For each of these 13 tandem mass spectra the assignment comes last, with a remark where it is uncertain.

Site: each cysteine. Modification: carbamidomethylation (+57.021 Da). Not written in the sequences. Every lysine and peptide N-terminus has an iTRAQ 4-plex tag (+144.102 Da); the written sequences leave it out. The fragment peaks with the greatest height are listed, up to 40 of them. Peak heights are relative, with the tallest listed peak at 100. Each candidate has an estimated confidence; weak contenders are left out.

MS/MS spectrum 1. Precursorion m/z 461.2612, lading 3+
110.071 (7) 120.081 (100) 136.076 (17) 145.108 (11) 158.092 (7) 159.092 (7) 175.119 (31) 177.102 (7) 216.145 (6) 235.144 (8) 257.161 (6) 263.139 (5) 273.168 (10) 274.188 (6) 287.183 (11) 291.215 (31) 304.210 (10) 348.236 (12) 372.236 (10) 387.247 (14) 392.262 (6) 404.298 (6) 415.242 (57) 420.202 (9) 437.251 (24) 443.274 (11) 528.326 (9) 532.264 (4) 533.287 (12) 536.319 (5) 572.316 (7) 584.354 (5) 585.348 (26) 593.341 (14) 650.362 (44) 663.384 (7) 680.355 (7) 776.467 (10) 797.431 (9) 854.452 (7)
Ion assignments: 120.081: F immonium, 415.242: b3, 650.362: y6, 175.119: y1, 585.348: b5, 437.251: y3, 136.076: Y immonium, 387.247: a3, 593.341: y5, 145.108: whole tag, 287.183: b2, 797.431: y7, 528.326: b4, 235.144: internal-VY-CO, 854.452: y8, 158.092: y1-NH3, 257.161: y2-NH3, 216.145: b1, 274.188: y2, 263.139: internal-VY, 536.319: y4
Sequences that fit:
1. AAQLGFGGVYVR - 99%
Modifications: only the fixed ones
Precursor mass error: -1.3 ppm
Explained intensity: 70%

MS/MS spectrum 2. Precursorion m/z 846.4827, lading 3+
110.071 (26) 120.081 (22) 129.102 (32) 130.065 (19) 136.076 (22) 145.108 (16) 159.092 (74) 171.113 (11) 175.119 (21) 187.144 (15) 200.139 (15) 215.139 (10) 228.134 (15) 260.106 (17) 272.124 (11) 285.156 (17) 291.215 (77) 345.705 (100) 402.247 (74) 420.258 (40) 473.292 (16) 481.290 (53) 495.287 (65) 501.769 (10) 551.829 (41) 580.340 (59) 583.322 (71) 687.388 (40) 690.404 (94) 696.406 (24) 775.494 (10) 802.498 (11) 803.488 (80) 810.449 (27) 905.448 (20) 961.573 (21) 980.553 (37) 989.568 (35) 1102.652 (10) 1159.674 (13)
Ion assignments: 345.705: b4(2+), 690.404: b4, 803.488: b5, 291.215: y1, 159.092: W immonium, 402.247: b5(2+), 583.322: y3, 495.287: b6(2+), 580.340: b8(2+), 551.829: b7(2+), 420.258: y2, 687.388: b10(2+), 980.553: y7, 989.568: b6, 810.449: y5, 696.406: y4, 136.076: Y immonium, 961.573: a6, 285.156: internal-GLN, 145.108: whole tag, 228.134: internal-LN, 200.139: internal-LN-CO, 1159.674: b8, 272.124: internal-GVD, 171.113: internal-LG, 775.494: a5, 1102.652: b7
Sequences that fit:
1. KGTDLWLGVDALGLNIYEK - 99%
Modifications: only the fixed ones
Precursor mass error: -0.1 ppm
Explained intensity: 80%

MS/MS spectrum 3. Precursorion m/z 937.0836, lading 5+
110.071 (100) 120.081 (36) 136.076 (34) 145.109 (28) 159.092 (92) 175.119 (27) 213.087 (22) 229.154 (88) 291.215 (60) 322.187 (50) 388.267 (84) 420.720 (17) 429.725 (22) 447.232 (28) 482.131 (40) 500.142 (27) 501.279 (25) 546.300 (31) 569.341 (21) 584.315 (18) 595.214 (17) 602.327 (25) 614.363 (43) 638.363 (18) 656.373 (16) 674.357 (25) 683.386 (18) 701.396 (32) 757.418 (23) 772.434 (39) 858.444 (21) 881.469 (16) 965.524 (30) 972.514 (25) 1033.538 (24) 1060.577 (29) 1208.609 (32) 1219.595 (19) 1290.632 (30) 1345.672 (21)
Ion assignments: 110.071: H immonium, 322.187: y5-NH3(2+), 120.081: F immonium, 1208.609: y10, 546.300: b4, 965.524: y8, 1060.577: b9, 145.109: whole tag, 447.232: b3, 175.119: y1, 972.514: b8-NH3, 602.327: internal-KDDV, 674.357: b5, 858.444: b7-H2O, 1345.672: y11
Sequences that fit:
1. STNVQTTLALLHPDICEEEKDDVLNVIHNEGFTILMQR - 60%

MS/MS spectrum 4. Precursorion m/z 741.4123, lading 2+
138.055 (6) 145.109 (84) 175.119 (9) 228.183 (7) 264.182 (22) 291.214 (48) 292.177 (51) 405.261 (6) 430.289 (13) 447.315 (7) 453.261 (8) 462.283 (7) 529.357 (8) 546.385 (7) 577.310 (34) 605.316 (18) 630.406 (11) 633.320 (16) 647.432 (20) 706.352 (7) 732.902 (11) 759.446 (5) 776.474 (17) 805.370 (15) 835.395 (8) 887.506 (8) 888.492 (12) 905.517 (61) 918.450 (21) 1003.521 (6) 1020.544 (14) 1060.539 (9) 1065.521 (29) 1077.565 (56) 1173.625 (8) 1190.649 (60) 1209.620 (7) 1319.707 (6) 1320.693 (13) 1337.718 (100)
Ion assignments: 145.109: whole tag, 905.517: y6, 1190.649: y9, 1077.565: y8, 292.177: b1, 291.214: y1, 577.310: b4, 264.182: a1, 647.432: y4, 776.474: y5, 1020.544: y7, 430.289: y2-NH3, 888.492: y6-NH3, 630.406: y4-NH3, 732.902: p-NH3(2+), 1060.539: y8-NH3, 835.395: b6, 887.506: y6-H2O, 453.261: y6(2+), 529.357: y3-NH3, 447.315: y2, 546.385: y3, 706.352: b5, 462.283: b3, 405.261: b2, 1003.521: y7-NH3, 759.446: y5-NH3
Sequences that fit:
1. FLGDEETVRK - 99%
Modifications: only the fixed ones
Precursor mass error: -1.9 ppm
Explained intensity: 70%

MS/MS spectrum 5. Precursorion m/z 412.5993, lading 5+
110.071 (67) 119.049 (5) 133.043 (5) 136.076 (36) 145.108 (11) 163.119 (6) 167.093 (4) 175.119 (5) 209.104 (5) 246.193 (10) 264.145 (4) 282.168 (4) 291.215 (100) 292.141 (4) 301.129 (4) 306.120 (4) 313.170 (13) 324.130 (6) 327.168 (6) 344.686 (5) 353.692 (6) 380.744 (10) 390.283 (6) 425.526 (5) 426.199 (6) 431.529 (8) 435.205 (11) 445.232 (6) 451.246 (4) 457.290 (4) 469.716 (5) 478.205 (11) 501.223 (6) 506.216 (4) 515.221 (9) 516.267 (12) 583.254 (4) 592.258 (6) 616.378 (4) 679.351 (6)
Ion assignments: 291.215: y1, 110.071: H immonium, 136.076: Y immonium, 516.267: b3, 145.108: whole tag, 478.205: internal-PGHAD, 435.205: b6(2+), 515.221: b7(2+), 390.283: y2, 324.130: internal-HAD, 426.199: b6-H2O(2+), 327.168: b4(2+), 445.232: b2, 592.258: b9(2+), 133.043: C(cam) immonium, 209.104: internal-AH, 282.168: b1, 506.216: b7-H2O(2+), 292.141: internal-PGH, 583.254: b9-H2O(2+)
Sequences that fit:
1. HYAHTDCPGHADYVK - 99%
Modifications: only the fixed ones
Precursor mass error: -1.0 ppm
Explained intensity: 73%

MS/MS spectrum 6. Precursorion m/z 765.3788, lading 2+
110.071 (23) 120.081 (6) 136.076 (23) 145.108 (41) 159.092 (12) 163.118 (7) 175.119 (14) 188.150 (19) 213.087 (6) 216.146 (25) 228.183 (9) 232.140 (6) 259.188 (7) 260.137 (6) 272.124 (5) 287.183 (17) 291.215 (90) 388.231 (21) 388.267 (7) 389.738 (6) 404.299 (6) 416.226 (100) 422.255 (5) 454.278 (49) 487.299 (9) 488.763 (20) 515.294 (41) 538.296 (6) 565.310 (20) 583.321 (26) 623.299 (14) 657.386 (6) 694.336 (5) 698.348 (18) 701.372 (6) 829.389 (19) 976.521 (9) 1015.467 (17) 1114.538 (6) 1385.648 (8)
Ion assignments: 416.226: b3, 291.215: y1, 454.278: y2, 145.108: whole tag, 515.294: b4, 583.321: y3, 216.146: b1, 136.076: Y immonium, 388.231: a3, 565.310: y3-H2O, 188.150: a1, 829.389: y5, 698.348: y4, 287.183: b2, 1015.467: y6, 159.092: W immonium, 487.299: a4, 259.188: a2, 1114.538: y7, 701.372: b5
Sequences that fit:
1. AAEVWMDEYK - 99%
Modifications: only the fixed ones
Precursor mass error: -2.9 ppm
Explained intensity: 77%

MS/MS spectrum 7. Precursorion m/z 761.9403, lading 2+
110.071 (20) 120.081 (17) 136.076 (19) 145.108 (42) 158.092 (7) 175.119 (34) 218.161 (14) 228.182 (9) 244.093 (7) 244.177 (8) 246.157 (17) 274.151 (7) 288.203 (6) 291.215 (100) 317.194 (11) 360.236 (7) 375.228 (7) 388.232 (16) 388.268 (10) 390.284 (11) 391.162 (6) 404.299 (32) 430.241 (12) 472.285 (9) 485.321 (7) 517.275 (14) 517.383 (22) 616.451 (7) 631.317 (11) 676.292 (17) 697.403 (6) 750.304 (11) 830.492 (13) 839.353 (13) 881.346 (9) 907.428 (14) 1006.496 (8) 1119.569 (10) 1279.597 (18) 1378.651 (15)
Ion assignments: 291.215: y1, 145.108: whole tag, 404.299: y2, 517.383: y3, 246.157: b1, 120.081: F immonium, 388.232: b3, 907.428: b7, 517.275: b4, 218.161: a1, 631.317: b5, 317.194: b2, 1006.496: b8, 616.451: y4, 360.236: a3, 244.093: internal-EN, 391.162: internal-NEF
Sequences that fit:
1. TAAENEFVLLK - 99%
Modifications: only the fixed ones
Precursor mass error: +0.9 ppm
Explained intensity: 55%

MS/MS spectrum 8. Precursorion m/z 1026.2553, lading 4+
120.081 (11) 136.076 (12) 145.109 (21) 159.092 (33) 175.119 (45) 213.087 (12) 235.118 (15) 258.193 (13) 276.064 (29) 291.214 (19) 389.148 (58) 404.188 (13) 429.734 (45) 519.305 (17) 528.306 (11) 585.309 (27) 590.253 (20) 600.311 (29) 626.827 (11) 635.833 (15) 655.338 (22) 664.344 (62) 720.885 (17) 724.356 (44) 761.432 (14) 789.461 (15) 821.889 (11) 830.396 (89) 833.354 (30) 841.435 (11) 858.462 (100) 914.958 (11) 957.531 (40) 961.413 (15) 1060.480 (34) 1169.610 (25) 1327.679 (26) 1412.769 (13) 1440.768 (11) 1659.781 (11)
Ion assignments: 858.462: b6, 830.396: y13(2+), 664.344: b11(2+), 389.148: internal-LCD, 429.734: b6(2+), 175.119: y1, 724.356: y11(2+), 957.531: b7, 1060.480: y9, 159.092: W immonium, 833.354: y7, 276.064: internal-CD, 600.311: internal-DPDK, 585.309: b9(2+), 1327.679: b11, 1169.610: b9, 655.338: b11-H2O(2+), 145.109: whole tag, 590.253: y5, 720.885: b12(2+), 961.413: y8, 635.833: b10(2+), 258.193: b1, 404.188: y3, 1412.769: a12, 213.087: internal-PD, 914.958: b15(2+), 821.889: y13-NH3(2+), 626.827: b10-H2O(2+), 841.435: b6-NH3, 528.306: b3-NH3, 1659.781: y13, 1440.768: b12
Sequences that fit:
1. IMRPTDVPDTGLLCDLLWSDPDKDVQGWGENDR - 99%
Modifications: only the fixed ones
Precursor mass error: +2.6 ppm
Explained intensity: 90%

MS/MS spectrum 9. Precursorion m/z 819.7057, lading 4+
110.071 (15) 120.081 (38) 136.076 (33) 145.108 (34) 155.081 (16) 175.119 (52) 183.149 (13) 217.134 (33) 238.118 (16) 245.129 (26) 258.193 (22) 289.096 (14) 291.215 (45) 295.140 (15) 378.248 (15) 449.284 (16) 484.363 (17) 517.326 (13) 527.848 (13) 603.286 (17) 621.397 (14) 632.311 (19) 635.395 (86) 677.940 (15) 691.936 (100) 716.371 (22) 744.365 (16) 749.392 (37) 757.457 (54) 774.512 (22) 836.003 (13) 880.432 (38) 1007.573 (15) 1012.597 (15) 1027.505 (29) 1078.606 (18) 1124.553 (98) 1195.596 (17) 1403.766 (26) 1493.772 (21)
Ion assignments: 691.936: b10(2+), 1124.553: y9, 635.395: b9(2+), 757.457: b11(2+), 175.119: y1, 120.081: F immonium, 880.432: y7, 749.392: y6, 145.108: whole tag, 217.134: internal-PF-CO, 1027.505: y8, 245.129: internal-PF, 774.512: b4, 258.193: b1, 1195.596: y10, 155.081: internal-GP, 517.326: internal-PFK
Sequences that fit:
1. LPFKPTTPVIMVGPGTGVAPFMGFIQER - 90%
Modifications: only the fixed ones
Precursor mass error: +2.5 ppm
Explained intensity: 63%

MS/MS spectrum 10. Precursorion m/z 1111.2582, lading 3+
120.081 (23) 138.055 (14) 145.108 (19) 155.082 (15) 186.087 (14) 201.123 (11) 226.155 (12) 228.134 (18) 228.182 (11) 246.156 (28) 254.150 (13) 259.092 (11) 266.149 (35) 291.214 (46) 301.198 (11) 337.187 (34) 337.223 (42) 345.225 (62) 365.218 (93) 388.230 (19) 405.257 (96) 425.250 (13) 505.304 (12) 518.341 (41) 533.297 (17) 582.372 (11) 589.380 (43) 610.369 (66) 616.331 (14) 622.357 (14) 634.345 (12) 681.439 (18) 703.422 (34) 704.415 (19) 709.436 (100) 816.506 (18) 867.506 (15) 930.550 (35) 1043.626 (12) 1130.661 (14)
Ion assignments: 709.436: b6, 405.257: y2, 365.218: internal-VPPA, 610.369: b5, 345.225: b2, 291.214: y1, 589.380: y4, 518.341: y3, 266.149: internal-PPA, 930.550: y7, 703.422: y5, 246.156: b1, 120.081: F immonium, 145.108: whole tag, 388.230: y2-NH3, 816.506: y6, 228.134: internal-IN, 681.439: a6, 867.506: b8, 186.087: internal-GQ, 1130.661: y9, 1043.626: y8, 582.372: a5, 201.123: internal-VT, 259.092: internal-EE
Sequences that fit:
1. TVPPAVTGVTFLSGGQSEEEASINLNAINK - 90%
Modifications: only the fixed ones
Precursor mass error: -0.7 ppm
Explained intensity: 78%

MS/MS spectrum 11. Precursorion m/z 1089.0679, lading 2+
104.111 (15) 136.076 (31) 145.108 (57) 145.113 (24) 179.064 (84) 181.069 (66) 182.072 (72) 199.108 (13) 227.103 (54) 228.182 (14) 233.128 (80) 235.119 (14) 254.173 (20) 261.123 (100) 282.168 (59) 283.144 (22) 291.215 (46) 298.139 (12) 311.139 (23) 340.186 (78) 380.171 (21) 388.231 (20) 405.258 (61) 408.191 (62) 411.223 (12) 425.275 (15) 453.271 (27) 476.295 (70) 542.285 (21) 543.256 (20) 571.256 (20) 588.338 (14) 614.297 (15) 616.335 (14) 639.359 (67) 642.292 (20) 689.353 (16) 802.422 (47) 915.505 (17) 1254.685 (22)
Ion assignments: 340.186: internal-PEL, 476.295: y3, 639.359: y4, 408.191: internal-PYF, 405.258: y2, 282.168: b1, 145.108: whole tag, 802.422: y5, 291.215: y1, 136.076: Y immonium, 453.271: internal-PELL, 1254.685: y9, 542.285: b3, 254.173: a1, 388.231: y2-NH3, 571.256: internal-PYFY, 642.292: internal-PYFYA, 915.505: y6, 689.353: b4, 616.335: internal-PELLY, 298.139: internal-APE, 411.223: internal-APEL
Sequences that fit:
1. HPYFYAPELLYYANK - 99%
Modifications: only the fixed ones
Precursor mass error: -1.1 ppm
Explained intensity: 55%

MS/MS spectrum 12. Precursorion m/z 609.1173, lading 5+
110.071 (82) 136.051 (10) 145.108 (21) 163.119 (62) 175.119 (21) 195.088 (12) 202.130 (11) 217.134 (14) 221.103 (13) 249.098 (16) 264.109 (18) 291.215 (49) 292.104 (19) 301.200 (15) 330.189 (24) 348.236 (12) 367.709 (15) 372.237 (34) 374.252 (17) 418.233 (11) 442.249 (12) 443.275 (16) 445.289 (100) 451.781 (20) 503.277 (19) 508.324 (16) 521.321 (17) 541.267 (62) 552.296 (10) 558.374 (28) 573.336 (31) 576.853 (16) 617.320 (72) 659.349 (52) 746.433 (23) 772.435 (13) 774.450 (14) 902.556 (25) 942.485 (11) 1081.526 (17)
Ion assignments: 110.071: H immonium, 617.320: b5, 372.237: b3, 573.336: y5, 902.556: y7, 145.108: whole tag, 175.119: y1, 451.781: y7(2+), 503.277: b4, 508.324: y8(2+), 576.853: y9(2+), 301.200: b2, 942.485: b8, 202.130: b1
Sequences that fit:
1. GVAMNPVEH[Oxidation]PFGGGNHQHIGKPSTIR - 35%
2. GVAMNPVEHPFGGGNH[Oxidation]QHIGKPSTIR - 35%
3. GVAMNPVEHP[Oxidation]FGGGNHQHIGKPSTIR - 15%
The site of the modification is ambiguous.

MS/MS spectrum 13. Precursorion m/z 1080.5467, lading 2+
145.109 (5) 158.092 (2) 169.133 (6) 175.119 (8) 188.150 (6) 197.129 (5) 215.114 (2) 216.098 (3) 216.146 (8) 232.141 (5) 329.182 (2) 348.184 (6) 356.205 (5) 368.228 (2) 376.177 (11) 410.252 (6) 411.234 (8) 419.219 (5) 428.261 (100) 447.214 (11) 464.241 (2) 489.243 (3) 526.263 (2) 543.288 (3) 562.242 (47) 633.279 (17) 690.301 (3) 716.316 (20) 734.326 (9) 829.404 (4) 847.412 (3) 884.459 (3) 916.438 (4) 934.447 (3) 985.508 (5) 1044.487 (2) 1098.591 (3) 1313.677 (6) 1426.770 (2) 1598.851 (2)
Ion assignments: 428.261: y4, 562.242: b4, 716.316: b6-H2O, 633.279: b5, 376.177: b2, 447.214: b3, 734.326: b6, 216.146: b1, 411.234: y4-NH3, 175.119: y1, 169.133: internal-PV-CO, 410.252: y4-H2O, 1313.677: y12, 188.150: a1, 348.184: a2, 419.219: a3, 145.109: whole tag, 197.129: internal-PV, 985.508: y9, 232.141: y2, 829.404: b7-H2O, 916.438: b8-H2O, 216.098: internal-SQ, 543.288: y5, 934.447: b8, 1098.591: y10, 847.412: b7, 884.459: y8, 1426.770: y13, 1044.487: b9-H2O, 215.114: y2-NH3, 158.092: y1-NH3, 329.182: internal-LSQ, 526.263: y5-NH3, 1598.851: y15
Sequences that fit:
1. ACADATLSQITNNIDPVGR - 99%
Modifications: only the fixed ones
Precursor mass error: +1.2 ppm
Explained intensity: 96%

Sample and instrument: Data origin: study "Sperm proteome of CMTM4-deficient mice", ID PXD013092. The sample material stems from Mus musculus. Conditions of this sample: material: sperm; itraq mix: Cmtm4 knockout and wild type. Peptides were produced with trypsin as the protease. MS/MS acquired on Q Exactive.